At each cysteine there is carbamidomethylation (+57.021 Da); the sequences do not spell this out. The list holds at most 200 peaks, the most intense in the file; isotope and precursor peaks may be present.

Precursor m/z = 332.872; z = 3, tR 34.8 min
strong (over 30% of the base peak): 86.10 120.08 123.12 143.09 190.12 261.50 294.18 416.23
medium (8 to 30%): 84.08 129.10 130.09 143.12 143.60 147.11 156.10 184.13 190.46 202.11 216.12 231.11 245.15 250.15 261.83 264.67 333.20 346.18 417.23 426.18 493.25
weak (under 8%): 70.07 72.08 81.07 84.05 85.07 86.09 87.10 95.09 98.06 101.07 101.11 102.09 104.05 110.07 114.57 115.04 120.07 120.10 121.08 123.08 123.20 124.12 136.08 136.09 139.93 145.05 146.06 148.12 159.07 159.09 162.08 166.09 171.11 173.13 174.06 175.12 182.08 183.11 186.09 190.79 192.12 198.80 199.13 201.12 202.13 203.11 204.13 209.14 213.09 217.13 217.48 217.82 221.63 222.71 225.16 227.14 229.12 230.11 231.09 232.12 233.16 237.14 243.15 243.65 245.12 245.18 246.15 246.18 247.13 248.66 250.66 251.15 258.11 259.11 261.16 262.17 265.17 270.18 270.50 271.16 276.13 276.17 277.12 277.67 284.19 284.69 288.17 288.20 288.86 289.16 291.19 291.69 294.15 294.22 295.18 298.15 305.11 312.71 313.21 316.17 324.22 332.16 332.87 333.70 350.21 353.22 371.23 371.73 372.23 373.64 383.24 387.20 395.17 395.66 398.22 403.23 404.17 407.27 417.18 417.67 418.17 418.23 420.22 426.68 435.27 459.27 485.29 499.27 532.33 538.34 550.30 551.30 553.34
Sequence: KKWFLFK
Confidence in the match: 85%
From protein: Protoheme IX farnesyltransferase, mitochondrial (PSYICH_LOCUS10832, A0A9P0GIC0)
Measured neutral mass: 995.594 Da
Residues the ladder does not order: none
Peak annotations:
84.08	imm K-NH3
86.10	imm L/I
87.10	imm L/I iso1
101.11	a1+
120.08	imm F
120.10	b2-H2O++
121.08	imm F iso1
129.10	b2++
130.09	y1-NH3+
147.11	y1+
148.12	y1+ iso1
159.09	imm W
204.13	y3++
276.17	y2-H2O+
277.67	y4++
294.18	y2+
295.18	y2+ iso1
332.87	p+++
407.27	y3+

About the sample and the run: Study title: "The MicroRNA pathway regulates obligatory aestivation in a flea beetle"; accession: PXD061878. The sample was sourced from Psylliodes chrysocephalus. The study asks whether the microRNA pathway regulates obligatory summer dormancy (aestivation) in the cabbage stem flea beetle. Female adults fed dsRNA against Dicer-1 and Drosha, or control dsRNA against GFP, were sampled before aestivation (5 days) and during aestivation (15 days), with controls also at 30 days. Whole-body proteomes were compared by label-free quantification. Sample conditions: material: whole body, adult females (pool of 4). Digestion of the proteins employed trypsin. Precursors were fragmented using HCD; instrument: Q Exactive.